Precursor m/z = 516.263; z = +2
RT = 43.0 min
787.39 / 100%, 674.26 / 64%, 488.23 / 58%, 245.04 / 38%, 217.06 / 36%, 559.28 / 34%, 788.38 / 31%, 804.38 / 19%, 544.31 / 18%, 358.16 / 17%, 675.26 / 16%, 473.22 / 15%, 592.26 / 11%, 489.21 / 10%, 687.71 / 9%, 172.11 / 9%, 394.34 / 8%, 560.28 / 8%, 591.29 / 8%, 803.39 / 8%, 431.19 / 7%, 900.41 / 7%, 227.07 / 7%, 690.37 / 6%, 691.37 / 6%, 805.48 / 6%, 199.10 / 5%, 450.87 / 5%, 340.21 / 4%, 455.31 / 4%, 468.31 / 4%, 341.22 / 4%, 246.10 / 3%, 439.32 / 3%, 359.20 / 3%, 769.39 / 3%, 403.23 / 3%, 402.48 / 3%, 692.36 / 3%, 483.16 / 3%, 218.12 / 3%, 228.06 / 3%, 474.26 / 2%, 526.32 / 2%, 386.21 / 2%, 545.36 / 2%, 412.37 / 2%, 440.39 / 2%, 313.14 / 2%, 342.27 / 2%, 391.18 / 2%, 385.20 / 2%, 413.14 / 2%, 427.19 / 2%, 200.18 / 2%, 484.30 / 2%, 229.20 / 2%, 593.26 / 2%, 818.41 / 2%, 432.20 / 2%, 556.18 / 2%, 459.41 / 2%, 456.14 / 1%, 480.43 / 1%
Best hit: MLLDAPTDR
Estimated confidence: 99%
Other candidates: none
PTMs: none; Calculated monoisotopic mass: 1030.5117 Da; Explained intensity: 76%; Protein: Importin N-terminal domain-containing protein (TCDM_07317, V5BAA2); Organism: Trypanosoma cruzi
Peaks accounted for: y3 at 391.18 | y4 at 488.23 | y5 at 559.28 | y6 at 674.26 | y7 at 787.39 | y7²⁺ at 394.34 | y8 at 900.41 | y8²⁺ at 450.87 | b2 at 245.04 | b3 at 358.16 | b4 at 473.22 | b5 at 544.31 | y7-H2O at 769.39 | b2-H2O at 227.07 | b3-H2O at 340.21 | b4-H2O at 455.31 | b5-H2O at 526.32 | a2 at 217.06 | b3 13C at 359.20 | b4-H2O 13C at 456.14 | b4 13C at 474.26 | y4 13C at 489.21 | b5 13C at 545.36 | y5 13C at 560.28 | y6 13C at 675.26 | y7 13C at 788.38

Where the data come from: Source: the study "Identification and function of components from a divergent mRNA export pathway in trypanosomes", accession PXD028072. The sample derives from Trypanosoma cruzi Dm28c. Recorded for this sample: strain: Dm28c; treatment: pull-down bait TcSub2. The digesting enzyme was trypsin. Measured on LTQ Orbitrap XL ETD. Low-resolution MS/MS; allow 0.5 m/z on fragment masses.